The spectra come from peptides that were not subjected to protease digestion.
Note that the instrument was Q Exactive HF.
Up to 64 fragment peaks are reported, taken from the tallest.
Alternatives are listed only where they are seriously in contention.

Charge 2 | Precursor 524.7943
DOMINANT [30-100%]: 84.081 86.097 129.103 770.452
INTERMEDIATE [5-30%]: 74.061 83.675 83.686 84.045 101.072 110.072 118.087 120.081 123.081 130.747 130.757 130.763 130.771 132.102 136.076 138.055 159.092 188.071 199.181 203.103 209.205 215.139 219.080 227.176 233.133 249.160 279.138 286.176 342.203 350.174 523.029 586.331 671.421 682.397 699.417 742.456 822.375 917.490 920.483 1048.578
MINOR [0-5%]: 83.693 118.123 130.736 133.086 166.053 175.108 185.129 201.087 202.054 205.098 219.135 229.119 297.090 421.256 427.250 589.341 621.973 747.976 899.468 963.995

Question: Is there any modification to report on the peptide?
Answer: Yep: oxidation on M8.

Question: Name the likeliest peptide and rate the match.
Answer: KTREAIAM(ox)L
Confidence: firm, 99%

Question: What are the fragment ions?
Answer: 86.097 = L/I immonium; 84.081 = K-NH3 immonium; 770.452 = b_7; 699.417 = b_6; 1048.578 = p; 279.138 = y_2; 215.139 = y_2-CH4SO; 132.102 = y_1; 84.045 = E-H2O immonium; 671.421 = a_6; 350.174 = y_3; 74.061 = T immonium; 920.483 = y_8; 742.456 = a_7; 586.331 = b_5; 917.490 = b_8; 286.176 = y_3-CH4SO; 682.397 = b_6-NH3; 899.468 = b_8-H2O